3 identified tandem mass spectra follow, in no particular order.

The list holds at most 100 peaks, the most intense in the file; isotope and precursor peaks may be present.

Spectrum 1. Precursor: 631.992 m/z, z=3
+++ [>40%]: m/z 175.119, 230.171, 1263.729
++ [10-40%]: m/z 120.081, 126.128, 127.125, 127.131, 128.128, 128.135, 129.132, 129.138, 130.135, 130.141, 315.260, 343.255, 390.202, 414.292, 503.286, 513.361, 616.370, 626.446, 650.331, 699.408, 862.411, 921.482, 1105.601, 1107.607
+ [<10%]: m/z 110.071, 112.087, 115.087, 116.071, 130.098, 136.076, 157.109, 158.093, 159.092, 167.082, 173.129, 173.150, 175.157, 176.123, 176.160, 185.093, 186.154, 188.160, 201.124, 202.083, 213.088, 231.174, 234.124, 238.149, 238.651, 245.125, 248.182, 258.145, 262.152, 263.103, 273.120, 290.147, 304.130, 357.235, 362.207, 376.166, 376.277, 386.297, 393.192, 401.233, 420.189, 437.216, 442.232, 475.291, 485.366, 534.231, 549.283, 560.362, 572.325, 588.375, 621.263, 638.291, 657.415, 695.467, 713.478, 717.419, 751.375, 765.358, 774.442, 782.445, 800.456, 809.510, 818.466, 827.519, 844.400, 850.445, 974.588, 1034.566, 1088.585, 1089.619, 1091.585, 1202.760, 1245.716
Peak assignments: 175.119 y(1)+; 230.171 tag ion; 129.132 tag reporter; 127.125 tag reporter; 127.131 tag reporter; 128.128 tag reporter; 130.135 tag reporter; 129.138 tag reporter; 126.128 tag reporter; 503.286 b(2)+; 130.141 tag reporter; 128.135 tag reporter; 650.331 y(6)+; 862.411 y(8)+; 390.202 b(1)+; 616.370 b(3)+; 699.408 b(4)-H2O+; 717.419 b(4)+; 765.358 y(7)+; 800.456 b(5)-H2O+; 158.093 y(1)-NH3+; 549.283 y(5)+; 475.291 a(2)+; 818.466 b(5)+; 112.087 imm(R-NH3); 362.207 a(1)+; 231.174 tag ion M+1; 245.125 y(2)-NH3+; 393.192 y(3)+; 258.145 TGV internal; 376.166 y(3)-NH3+; 262.152 y(2)+; 176.123 y(1)+ M+1; 844.400 y(8)-H2O+; 588.375 a(3)+; 157.109 y(1)-H2O+
Proposed peptide: [+229.1629]-C[+57.0215]ILTTVDPDTGVMSR (99%)
Calculated monoisotopic mass: 1892.9539 Da; Protein's organism: Homo sapiens

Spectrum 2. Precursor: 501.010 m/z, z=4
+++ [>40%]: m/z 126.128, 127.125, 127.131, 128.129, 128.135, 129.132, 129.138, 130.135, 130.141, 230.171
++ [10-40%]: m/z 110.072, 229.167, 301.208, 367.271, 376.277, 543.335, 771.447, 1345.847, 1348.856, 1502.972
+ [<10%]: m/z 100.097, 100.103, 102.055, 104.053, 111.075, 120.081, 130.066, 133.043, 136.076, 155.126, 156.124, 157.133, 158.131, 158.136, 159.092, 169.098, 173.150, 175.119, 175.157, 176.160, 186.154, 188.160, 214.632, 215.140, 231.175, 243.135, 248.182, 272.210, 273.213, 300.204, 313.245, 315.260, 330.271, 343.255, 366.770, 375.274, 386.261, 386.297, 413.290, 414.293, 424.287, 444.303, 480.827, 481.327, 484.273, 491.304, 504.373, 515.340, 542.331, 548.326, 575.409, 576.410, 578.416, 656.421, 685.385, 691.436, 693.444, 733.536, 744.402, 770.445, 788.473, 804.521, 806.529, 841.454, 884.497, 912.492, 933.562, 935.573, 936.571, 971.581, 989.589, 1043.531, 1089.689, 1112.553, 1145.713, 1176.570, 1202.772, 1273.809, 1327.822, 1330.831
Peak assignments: 129.132 tag reporter; 129.138 tag reporter; 127.131 tag reporter; 126.128 tag reporter; 128.129 tag reporter; 127.125 tag reporter; 130.135 tag reporter; 130.141 tag reporter; 230.171 tag ion; 128.135 tag reporter; 110.072 imm(H); 376.277 y(1)+; 912.492 b(6)+; 548.326 y(3)+; 884.497 a(6)+; 841.454 b(5)+; 133.043 imm(C(cam)); 159.092 imm(W); 685.385 y(4)+; 1043.531 b(7)+; 231.175 tag ion M+1; 104.053 imm(M); 484.273 b(2)-NH3+; 491.304 y(2)+; 744.402 b(4)+; 111.075 imm(H) M+1
Proposed peptide: [+229.1629]-RDGWPAMC[+57.0215]IHGDK[+229.1629] (90%)
Calculated monoisotopic mass: 2000.0126 Da; Protein's organism: Homo sapiens

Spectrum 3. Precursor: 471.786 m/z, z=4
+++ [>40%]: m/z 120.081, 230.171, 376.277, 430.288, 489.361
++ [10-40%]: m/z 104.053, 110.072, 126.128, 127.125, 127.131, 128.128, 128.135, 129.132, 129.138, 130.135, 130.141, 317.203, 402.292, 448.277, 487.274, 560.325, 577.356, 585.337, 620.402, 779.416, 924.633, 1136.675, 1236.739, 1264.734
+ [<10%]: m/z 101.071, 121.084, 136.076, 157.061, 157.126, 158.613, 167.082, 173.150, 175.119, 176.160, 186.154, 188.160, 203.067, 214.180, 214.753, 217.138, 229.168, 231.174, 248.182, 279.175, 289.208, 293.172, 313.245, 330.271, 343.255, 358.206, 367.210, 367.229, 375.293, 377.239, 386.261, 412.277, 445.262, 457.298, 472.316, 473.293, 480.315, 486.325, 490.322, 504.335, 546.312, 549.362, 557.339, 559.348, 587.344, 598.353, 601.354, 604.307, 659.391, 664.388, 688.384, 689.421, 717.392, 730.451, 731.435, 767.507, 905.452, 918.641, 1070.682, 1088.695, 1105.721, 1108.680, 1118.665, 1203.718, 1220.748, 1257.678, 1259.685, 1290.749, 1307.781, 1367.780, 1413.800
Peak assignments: 230.171 tag ion; 376.277 y(1)+; 430.288 b(2)+; 120.081 imm(F); 489.361 y(2)+; 1136.675 b(6)+; 129.132 tag reporter; 127.131 tag reporter; 1264.734 b(7)+; 128.128 tag reporter; 127.125 tag reporter; 577.356 b(3)+; 130.141 tag reporter; 126.128 tag reporter; 129.138 tag reporter; 317.203 b(1)+; 1236.739 a(7)+; 130.135 tag reporter; 128.135 tag reporter; 779.416 b(5)+; 620.402 y(3)+; 402.292 a(2)+; 104.053 imm(M); 560.325 b(6)-NH3++; 1108.680 a(6)+; 101.071 imm(Q); 231.174 tag ion M+1; 486.325 K[+229.1629]Q internal; 1105.721 y(5)+; 549.362 a(3)+; 1290.749 y(7)-NH3+; 289.208 a(1)+; 121.084 imm(F) M+1; 473.293 DK[+229.1629] internal; 203.067 SD internal; 664.388 b(4)+; 731.435 y(4)-NH3+; 412.277 b(2)-H2O+; 730.451 y(4)-H2O+; 559.348 b(3)-H2O+; 601.354 DK[+229.1629]Q internal; 688.384 SDK[+229.1629]Q internal; 1203.718 y(6)-NH3+; 1118.665 b(6)-H2O+; 1307.781 y(7)+; 1088.695 y(5)-NH3+; 1220.748 y(6)+
Proposed peptide: [+229.1629]-SLFSDK[+229.1629]QMIK[+229.1629] (99%)
Calculated monoisotopic mass: 1883.1159 Da; Protein's organism: Homo sapiens

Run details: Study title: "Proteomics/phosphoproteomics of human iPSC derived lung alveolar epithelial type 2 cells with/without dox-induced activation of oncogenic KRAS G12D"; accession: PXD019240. Organism of origin: Homo sapiens. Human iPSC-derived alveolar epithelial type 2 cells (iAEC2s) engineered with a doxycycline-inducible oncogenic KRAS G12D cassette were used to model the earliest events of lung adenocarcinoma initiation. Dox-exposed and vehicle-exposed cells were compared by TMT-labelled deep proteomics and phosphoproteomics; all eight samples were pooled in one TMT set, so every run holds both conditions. Protease used: trypsin. Spectra from Q Exactive HF-X. Fragment peaks have been charge-reduced to 1+ wherever their charge could be determined.